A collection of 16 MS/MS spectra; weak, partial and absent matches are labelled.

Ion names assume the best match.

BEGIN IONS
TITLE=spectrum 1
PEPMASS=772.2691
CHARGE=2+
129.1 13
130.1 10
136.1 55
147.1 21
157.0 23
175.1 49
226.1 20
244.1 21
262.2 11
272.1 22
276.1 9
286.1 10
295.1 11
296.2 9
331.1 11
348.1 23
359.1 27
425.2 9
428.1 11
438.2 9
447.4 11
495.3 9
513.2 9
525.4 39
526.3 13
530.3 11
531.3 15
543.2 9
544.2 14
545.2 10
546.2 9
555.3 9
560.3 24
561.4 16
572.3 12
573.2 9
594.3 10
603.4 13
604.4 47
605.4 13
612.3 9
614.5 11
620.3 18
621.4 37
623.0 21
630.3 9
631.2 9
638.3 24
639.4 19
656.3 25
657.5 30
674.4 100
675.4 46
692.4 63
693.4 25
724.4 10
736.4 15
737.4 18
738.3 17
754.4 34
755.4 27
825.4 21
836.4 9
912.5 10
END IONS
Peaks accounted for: b2-H3PO4 or y1-H2O 157.0, y1 175.1, b3-H3PO4 or y2-H2O 244.1, y2 262.2, b4-H3PO4 331.1, y3 359.1, y4-H3PO4 428.1, y5-H3PO4 525.4, y6-H3PO4 612.3, y5 623.0
Plausible peptides:
- S[Phospho]SSSSSSSGSPS[Phospho]PSR 20%
- SS[Phospho]SSSSSSGSPS[Phospho]PSR 15%
- S[Phospho]SSSSSSSGS[Phospho]PSPSR 10%
- SS[Phospho]SSSSSSGS[Phospho]PSPSR 10%
Neutral mass: 1542.524 Da

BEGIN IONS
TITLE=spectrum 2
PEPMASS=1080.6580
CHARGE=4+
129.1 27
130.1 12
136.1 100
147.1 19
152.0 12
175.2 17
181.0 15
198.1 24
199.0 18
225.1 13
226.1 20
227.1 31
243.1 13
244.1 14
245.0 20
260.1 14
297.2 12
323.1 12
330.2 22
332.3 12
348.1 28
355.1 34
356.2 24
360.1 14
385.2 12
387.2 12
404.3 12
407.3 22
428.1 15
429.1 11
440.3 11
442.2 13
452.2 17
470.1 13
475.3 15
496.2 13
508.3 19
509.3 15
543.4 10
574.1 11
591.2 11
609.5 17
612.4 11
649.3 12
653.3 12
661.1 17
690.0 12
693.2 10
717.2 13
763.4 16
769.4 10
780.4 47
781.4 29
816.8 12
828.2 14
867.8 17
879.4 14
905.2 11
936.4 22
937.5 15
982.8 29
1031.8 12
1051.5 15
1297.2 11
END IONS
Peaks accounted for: none
Plausible peptides: unknown
Neutral mass: 4318.603 Da

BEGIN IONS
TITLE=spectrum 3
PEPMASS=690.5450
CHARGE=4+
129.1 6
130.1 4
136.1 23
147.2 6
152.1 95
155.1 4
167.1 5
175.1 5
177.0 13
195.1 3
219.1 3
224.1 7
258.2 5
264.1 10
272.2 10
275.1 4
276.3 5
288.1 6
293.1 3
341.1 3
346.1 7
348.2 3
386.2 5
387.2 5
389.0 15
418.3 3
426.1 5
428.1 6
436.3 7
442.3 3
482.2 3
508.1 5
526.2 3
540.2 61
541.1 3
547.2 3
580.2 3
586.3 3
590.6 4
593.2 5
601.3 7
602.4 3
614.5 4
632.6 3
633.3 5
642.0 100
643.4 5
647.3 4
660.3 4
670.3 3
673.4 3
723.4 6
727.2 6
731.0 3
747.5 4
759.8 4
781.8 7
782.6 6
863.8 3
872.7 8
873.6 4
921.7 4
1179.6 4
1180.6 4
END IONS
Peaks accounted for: y1-H2O 129.1, y1 147.2, b2 219.1, y2-H2O 258.2, y2 276.3, b3-H3PO4 288.1, b3 386.2, b5-H3PO4 482.2, b5 580.2, y5 601.3, y5 isotope 602.4, b14-H3PO4(2+) 642.0, y6-H3PO4 670.3, b8-H3PO4 723.4, y10-H3PO4 1179.6
Plausible peptides:
- M[Oxidation]AS[Phospho]PPPSGPPSAAHTPFHQS[Phospho]PVEEK 90%
Modifications: oxidation on M1, phosphorylation on S3 and phosphorylation on S20
Protein's organism: Mus musculus
Neutral mass: 2758.151 Da
Order not fixed by the main ion series: M1-A2, P6-S20, P21-E23

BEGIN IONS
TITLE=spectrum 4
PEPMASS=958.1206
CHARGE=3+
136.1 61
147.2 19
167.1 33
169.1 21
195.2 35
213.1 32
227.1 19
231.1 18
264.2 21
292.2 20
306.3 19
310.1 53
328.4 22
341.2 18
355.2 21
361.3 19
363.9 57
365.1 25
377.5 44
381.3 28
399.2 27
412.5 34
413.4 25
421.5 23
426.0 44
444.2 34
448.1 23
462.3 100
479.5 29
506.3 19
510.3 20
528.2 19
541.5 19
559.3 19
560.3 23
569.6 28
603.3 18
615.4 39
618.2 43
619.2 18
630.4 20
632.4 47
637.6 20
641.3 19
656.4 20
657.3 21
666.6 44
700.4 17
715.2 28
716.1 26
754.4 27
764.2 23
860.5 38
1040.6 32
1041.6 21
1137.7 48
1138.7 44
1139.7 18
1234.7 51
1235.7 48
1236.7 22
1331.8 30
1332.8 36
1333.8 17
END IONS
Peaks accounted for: y1 147.2, b2-H2O 213.1, b2 231.1, b3 328.4, b4-H2O 381.3, b4 399.2, y11-H3PO4(2+) 569.6, y6 632.4, y13-H3PO4(2+) 666.6, y14-H3PO4(2+) or y13(2+) 715.2, y14(2+) 764.2, b9-H3PO4 or y17-H3PO4(2+) 860.5, y10-H3PO4 1040.6, y11-H3PO4 1137.7, y12-H3PO4 1234.7, y13-H3PO4 1331.8, y12 1332.8, y12 isotope 1333.8
Plausible peptides:
- ETPAPPPST[Phospho]PPPPPPPPPEIS[Phospho]PSTSLK 65%
- ETPAPPPS[Phospho]TPPPPPPPPPEIS[Phospho]PSTSLK 25%
Protein's organism: Mus musculus
Neutral mass: 2871.340 Da

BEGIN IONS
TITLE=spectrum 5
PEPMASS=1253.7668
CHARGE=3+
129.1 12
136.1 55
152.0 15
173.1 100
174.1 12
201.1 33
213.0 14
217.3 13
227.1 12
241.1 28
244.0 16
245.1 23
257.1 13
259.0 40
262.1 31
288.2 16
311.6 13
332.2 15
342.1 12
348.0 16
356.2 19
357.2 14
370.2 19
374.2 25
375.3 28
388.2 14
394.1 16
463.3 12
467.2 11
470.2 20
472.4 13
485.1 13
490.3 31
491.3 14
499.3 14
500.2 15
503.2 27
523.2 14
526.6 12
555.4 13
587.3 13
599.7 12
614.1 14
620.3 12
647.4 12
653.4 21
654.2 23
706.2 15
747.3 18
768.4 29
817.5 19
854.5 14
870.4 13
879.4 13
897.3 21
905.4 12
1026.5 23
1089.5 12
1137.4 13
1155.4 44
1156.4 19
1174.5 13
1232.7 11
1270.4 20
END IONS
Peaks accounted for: none
Plausible peptides: unknown
Neutral mass: 3758.279 Da

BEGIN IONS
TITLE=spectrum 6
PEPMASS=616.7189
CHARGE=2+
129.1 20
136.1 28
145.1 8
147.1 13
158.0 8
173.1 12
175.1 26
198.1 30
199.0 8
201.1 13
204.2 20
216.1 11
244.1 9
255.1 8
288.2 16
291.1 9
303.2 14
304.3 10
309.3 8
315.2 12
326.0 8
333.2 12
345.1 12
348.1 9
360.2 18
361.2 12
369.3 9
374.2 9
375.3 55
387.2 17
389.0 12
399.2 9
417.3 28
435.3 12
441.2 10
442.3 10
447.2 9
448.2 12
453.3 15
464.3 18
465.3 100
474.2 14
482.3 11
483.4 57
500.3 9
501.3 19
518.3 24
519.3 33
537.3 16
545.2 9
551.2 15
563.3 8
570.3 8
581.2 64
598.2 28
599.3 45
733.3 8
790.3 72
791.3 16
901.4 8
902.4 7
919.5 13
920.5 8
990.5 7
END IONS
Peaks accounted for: y1-H2O 129.1, b2 145.1, y1 147.1, b3-H2O 198.1, y2 204.2, b3 216.1, y3-H2O 315.2, y3 333.2, b4 345.1, a5 374.2, b6-H2O 551.2, y7-H3PO4 733.3, y8-H3PO4 790.3, y8-H3PO4 isotope 791.3, y9-H3PO4 919.5, y9-H3PO4 isotope 920.5, y10-H3PO4 990.5
Plausible peptides:
- GSAEGS[Phospho]SDEEGK 55%
- GSAEGSS[Phospho]DEEGK 45%
Protein's organism: Mus musculus
Neutral mass: 1231.423 Da

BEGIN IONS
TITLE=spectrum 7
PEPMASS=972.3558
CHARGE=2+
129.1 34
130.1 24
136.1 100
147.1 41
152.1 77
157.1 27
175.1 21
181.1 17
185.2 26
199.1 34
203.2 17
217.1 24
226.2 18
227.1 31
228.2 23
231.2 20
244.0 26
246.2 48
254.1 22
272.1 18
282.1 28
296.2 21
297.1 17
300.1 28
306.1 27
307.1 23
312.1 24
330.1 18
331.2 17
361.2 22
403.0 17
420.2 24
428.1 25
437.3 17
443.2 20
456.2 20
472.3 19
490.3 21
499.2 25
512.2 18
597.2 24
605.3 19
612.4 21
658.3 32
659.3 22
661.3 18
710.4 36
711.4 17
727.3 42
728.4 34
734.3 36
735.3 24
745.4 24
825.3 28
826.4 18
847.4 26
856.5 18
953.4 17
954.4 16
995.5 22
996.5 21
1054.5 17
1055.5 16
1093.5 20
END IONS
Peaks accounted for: y1-H2O 129.1, y1 147.1, b2-H2O 199.1, b2 217.1, y2 246.2, b3-H2O 300.1, y3 361.2, y4 490.3, y5 605.3, y6 734.3, y7 847.4
Plausible peptides:
- ESTES[Phospho]S[Phospho]NTTIEDEDVK 20%
- ESTES[Phospho]SNT[Phospho]TIEDEDVK 15%
- ESTES[Phospho]SNTT[Phospho]IEDEDVK 10%
- ESTESS[Phospho]NT[Phospho]TIEDEDVK 10%
Neutral mass: 1942.697 Da

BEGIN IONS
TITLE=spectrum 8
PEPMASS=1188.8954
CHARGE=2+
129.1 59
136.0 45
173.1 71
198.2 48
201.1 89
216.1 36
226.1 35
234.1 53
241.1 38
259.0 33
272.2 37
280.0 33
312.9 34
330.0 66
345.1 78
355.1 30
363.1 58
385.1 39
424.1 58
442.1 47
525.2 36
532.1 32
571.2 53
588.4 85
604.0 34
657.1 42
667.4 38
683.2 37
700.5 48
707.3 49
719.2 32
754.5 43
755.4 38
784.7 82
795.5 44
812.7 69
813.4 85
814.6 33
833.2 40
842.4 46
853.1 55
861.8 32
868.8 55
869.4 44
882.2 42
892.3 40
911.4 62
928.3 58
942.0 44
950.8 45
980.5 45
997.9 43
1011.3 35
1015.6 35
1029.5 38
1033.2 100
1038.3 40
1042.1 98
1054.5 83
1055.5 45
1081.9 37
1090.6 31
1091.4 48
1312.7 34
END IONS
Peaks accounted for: y1-H2O 129.1, a2 173.1, b2 201.1, y2 234.1, b3 330.0, y3 363.1, y5 588.4, y7-H3PO4 813.4, y7-H3PO4 isotope 814.6, b8 869.4, y7 911.4, b10-H3PO4 1029.5
Plausible peptides:
- AEEEGGS[Phospho]EEEGS[Phospho]DRS[Phospho]PQESK 99%
Modifications: phosphorylation on S7, phosphorylation on S12 and phosphorylation on S15
Protein's organism: Mus musculus
Neutral mass: 2375.776 Da
Order not fixed by the main ion series: A1-E2, E4-E8, E9-D13, R14-S15, P16-Q17, S19-K20

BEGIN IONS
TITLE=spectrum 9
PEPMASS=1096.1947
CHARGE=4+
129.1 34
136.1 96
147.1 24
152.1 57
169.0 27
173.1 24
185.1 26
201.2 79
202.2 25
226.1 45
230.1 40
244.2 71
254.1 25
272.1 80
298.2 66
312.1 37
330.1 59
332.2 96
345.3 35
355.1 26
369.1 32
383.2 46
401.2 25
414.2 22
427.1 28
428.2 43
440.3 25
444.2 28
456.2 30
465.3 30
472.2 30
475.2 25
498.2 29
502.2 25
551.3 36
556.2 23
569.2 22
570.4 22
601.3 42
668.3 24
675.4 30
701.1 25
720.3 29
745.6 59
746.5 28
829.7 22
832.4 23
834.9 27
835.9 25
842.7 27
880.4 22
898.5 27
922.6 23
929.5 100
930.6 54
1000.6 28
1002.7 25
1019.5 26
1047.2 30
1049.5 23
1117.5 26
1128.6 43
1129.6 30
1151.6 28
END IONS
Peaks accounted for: none
Plausible peptides: no confident match
Neutral mass: 4380.750 Da

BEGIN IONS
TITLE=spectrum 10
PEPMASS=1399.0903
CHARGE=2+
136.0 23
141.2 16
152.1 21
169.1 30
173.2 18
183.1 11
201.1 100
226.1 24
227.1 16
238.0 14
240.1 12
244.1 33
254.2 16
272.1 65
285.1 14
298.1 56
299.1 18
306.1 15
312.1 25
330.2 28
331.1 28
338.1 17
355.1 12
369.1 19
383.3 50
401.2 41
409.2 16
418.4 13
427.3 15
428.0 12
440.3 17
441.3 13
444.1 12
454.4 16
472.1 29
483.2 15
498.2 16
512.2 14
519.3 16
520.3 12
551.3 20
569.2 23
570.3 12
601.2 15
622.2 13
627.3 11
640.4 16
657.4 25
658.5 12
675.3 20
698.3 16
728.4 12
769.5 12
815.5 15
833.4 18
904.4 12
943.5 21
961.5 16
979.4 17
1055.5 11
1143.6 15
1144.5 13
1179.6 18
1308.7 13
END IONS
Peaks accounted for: none
Plausible peptides: no confident match
Neutral mass: 2796.166 Da

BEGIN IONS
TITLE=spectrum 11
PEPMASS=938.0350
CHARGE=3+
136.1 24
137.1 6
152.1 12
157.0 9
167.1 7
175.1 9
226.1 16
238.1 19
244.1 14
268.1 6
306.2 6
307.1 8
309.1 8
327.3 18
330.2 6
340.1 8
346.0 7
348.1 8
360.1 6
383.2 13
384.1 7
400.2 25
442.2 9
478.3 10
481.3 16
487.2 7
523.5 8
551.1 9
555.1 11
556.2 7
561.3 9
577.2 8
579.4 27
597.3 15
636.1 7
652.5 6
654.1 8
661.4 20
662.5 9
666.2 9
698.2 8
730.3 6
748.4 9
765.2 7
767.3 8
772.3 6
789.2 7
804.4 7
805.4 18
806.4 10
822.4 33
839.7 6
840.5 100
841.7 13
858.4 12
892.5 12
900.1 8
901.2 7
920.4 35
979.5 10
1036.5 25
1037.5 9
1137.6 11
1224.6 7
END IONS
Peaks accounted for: none
Plausible peptides: not identified
Neutral mass: 2811.083 Da

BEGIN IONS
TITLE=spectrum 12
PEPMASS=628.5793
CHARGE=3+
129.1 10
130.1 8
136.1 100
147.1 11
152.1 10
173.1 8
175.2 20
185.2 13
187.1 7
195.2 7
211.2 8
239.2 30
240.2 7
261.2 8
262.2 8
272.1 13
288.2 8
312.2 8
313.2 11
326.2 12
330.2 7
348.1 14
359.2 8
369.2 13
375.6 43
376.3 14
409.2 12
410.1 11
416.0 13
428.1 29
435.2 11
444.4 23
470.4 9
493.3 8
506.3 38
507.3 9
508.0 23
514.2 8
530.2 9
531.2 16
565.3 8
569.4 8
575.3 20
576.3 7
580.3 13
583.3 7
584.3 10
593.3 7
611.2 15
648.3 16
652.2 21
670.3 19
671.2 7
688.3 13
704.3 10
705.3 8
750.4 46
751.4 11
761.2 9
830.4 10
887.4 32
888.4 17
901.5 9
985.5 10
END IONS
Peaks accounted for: y1 175.2, a2 211.2, b2 239.2, y2 262.2, y5-H3PO4(2+) 288.2, b3 326.2, y3 409.2, y4 506.3, y4 isotope 507.3, b5 514.2, y5-H3PO4 575.3, y5-H3PO4 isotope 576.3, b6-H2O 583.3, y11-H3PO4(2+) 593.3, b7-H2O 670.3, b7-H2O isotope 671.2, b7 688.3, y6-H3PO4 704.3, y7-H3PO4 761.2, y9-H3PO4 985.5
Plausible peptides:
- THSTSSSIGS[Phospho]GES[Phospho]PFSR 98%
Modifications: phosphorylation on S10 and phosphorylation on S13
Protein's organism: Mus musculus
Neutral mass: 1882.716 Da
Order not fixed by the main ion series: T1-H2, T4-S5, I8-S13

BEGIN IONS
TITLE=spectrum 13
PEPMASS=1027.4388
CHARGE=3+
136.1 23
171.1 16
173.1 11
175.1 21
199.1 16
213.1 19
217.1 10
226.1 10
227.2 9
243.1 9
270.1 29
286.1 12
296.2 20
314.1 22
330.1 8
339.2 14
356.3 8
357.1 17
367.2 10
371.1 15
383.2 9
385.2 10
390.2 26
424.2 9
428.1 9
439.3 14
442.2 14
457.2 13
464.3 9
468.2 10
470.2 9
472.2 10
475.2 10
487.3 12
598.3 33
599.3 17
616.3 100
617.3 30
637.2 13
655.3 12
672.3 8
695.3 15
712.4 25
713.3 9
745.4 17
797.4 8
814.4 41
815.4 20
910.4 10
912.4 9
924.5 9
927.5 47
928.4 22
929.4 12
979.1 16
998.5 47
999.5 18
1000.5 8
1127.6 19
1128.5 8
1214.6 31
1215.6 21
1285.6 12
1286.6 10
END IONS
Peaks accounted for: none
Plausible peptides: no reliable match
Neutral mass: 3079.295 Da

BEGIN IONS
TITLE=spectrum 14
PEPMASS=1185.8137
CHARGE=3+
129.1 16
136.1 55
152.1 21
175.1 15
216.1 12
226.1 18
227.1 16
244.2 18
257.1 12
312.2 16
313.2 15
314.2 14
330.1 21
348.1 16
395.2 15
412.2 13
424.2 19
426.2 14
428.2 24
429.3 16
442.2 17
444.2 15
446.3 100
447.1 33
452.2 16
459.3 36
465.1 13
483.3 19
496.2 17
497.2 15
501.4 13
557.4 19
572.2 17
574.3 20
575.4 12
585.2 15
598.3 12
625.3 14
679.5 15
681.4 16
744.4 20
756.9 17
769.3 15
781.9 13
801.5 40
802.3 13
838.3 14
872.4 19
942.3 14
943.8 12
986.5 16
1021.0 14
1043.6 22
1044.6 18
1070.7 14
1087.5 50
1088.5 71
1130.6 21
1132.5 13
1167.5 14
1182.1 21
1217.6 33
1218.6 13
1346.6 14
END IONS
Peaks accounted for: none
Plausible peptides: unidentified
Neutral mass: 3554.419 Da

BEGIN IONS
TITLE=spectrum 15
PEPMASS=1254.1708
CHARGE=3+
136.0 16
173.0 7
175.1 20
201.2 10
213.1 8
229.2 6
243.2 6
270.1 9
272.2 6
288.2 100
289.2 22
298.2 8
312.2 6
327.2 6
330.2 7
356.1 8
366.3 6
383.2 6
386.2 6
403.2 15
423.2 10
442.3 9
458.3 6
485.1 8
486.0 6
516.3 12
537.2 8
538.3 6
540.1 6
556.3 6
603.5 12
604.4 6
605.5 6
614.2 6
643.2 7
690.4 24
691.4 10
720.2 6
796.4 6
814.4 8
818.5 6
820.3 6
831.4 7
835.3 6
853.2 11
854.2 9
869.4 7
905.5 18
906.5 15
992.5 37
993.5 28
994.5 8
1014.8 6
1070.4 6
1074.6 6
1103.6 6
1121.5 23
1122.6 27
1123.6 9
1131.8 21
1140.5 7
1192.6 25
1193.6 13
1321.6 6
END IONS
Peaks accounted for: none
Plausible peptides: no peptide assigned
Neutral mass: 3759.491 Da

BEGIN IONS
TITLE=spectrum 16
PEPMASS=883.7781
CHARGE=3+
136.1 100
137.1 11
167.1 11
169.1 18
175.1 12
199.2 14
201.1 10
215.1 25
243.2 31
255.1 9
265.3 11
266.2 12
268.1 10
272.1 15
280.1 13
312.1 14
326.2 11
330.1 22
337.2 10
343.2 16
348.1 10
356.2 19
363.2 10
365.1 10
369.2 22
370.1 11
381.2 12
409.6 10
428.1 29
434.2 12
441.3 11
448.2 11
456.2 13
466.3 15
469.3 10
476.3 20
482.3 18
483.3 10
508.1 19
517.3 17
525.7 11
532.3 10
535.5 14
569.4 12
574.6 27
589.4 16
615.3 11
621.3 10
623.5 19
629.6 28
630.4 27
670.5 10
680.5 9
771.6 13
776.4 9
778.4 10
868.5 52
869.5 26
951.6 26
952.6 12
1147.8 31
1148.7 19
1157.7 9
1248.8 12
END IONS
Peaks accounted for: y1 175.1, a2 215.1, b2 243.2, y2-NH3 255.1, y2 272.1, y3-NH3 326.2, y3 343.2, b3 356.2, y4 456.2, b4 469.3, y9-H3PO4(2+) 476.3, y5 569.4, y11(2+) 623.5, y6 670.5, y7 771.6, y8 868.5, y9-H3PO4 951.6, y9-H3PO4 isotope 952.6, y21(2+) 1147.8, y12-H3PO4 1248.8
Plausible peptides:
- ELILSSEPS[Phospho]PAVTPVT[Phospho]PTTLIAPR 65%
- ELILS[Phospho]SEPSPAVTPVT[Phospho]PTTLIAPR 10%
- ELILSSEPSPAVT[Phospho]PVT[Phospho]PTTLIAPR 10%
- ELILSS[Phospho]EPSPAVTPVT[Phospho]PTTLIAPR 10%
Protein's organism: Mus musculus
Neutral mass: 2648.312 Da

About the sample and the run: The biological material was derived from Mus musculus. The instrument used was Orbitrap Fusion Lumos. Low-resolution MS/MS; allow 0.5 m/z on fragment masses.